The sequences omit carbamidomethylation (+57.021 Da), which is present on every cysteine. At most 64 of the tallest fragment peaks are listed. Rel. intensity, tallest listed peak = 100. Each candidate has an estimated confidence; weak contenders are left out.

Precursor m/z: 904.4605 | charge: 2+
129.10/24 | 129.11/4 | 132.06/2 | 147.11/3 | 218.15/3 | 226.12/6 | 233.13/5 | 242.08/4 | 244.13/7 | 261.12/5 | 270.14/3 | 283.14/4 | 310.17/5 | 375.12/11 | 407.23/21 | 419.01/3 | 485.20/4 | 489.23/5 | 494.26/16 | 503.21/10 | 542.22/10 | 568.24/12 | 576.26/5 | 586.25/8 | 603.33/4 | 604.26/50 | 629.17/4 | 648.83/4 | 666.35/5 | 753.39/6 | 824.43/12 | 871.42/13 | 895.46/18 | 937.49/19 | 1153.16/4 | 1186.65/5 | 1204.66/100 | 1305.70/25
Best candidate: DSGDKTPAVIASTASPYK (secure)
Precursor mass error: +3.6 ppm; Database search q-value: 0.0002; Protein: Threonine synthase (thrC, B0MBY8); Location: 412-429; Observed mass: 1806.906 Da; Order taken from the database: D1-D4, P7-V9, T13-A14
Annotation: 147.11 y1, 310.17 y2, 407.23 y3, 494.26 y4, 666.35 y6, 753.39 y7, 824.43 y8, 937.49 y9, 1204.66 y12, 1305.70 y13, 375.12 b4, 503.21 b5, 604.26 b6, 871.42 b9, 129.10 y1-H2O, 1186.65 y12-H2O, 242.08 b3-H2O, 485.20 b5-H2O, 586.25 b6-H2O, 648.83 b14-H2O^2, 576.26 a6, 895.46 precursor-H2O^2, 233.13 int(PY-CO), 244.13 int(DK), 261.12 int(PY)

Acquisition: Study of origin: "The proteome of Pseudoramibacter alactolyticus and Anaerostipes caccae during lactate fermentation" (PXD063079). Species listed for the study: Anaerostipes caccae and Pseudoramibacter alactolyticus. Conditions of this sample: material: cells; time: mid-exponential phase. The digest was prepared with trypsin. Acquisition: HCD on Q Exactive.